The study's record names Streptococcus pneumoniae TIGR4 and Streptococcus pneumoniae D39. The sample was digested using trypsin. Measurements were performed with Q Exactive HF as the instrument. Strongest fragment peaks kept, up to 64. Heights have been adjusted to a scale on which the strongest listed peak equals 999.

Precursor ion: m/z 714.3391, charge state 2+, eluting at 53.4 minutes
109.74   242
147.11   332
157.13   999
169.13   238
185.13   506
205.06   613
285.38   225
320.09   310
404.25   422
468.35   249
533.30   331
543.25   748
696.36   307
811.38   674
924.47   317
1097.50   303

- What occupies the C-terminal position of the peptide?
  K, that is, lysine.

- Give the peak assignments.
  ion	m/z
y1	147.11
a2	157.13
b2	185.13
int(M(ox)G)	205.06
y4	404.25
y5	533.30
y6	696.36
y7	811.38
y8	924.47

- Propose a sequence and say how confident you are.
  {"AIM(ox)GDIDYEGTVK": "99%"}

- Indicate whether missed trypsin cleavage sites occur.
  None were missed.